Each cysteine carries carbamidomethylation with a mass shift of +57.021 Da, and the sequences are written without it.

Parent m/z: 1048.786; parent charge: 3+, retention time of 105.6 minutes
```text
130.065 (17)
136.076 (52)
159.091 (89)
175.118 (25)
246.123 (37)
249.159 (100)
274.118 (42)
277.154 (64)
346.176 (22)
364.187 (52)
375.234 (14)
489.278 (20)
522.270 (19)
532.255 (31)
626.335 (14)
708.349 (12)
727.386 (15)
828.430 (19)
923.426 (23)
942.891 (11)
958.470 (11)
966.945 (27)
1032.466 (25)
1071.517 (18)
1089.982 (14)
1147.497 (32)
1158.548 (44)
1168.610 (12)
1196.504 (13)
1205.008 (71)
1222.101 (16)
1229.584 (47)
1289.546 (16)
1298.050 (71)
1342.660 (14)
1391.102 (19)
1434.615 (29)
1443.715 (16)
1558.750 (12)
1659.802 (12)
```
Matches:
1) LYSWWDDDMSGETDTLASNETTHNSIR (confident)
Modifications: none | Molecular formula: C133H194N36O51S | Calculated monoisotopic mass: 3143.3414 Da | Cleavages seen: 22 of 26 | Observed mass: 3143.336 Da | Order not shown by the fragments: L1-Y2, G11-E12, N19-E20, S25-I26
Assigned peaks: 175.118 y1; 375.234 y3; 489.278 y4; 626.335 y5; 727.386 y6; 828.430 y7; 1071.517 y9; 1158.548 y10; 1229.584 y11; 1342.660 y12; 1443.715 y13; 1558.750 y14; 1659.802 y15; 923.426 y17(2+); 966.945 y18(2+); 1032.466 y19(2+); 1089.982 y20(2+); 1147.497 y21(2+); 1205.008 y22(2+); 1298.050 y23(2+); 1434.615 y25(2+); 277.154 b2; 364.187 b3; 1196.504 y22-NH3(2+); 1289.546 y23-NH3(2+); 346.176 b3-H2O; 532.255 b4-H2O; 249.159 a2; 246.123 int. SW-CO; 274.118 int. SW; 136.076 imm(Y); 159.091 imm(W)

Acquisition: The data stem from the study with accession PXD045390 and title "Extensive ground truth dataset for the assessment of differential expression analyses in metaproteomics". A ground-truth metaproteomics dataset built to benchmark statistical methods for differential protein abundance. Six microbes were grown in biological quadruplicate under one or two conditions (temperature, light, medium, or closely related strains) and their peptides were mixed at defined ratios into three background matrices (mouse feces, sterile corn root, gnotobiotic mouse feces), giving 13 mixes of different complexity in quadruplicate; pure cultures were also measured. Protease used: trypsin. Instrument: Orbitrap Exploris 480; fragmentation: HCD.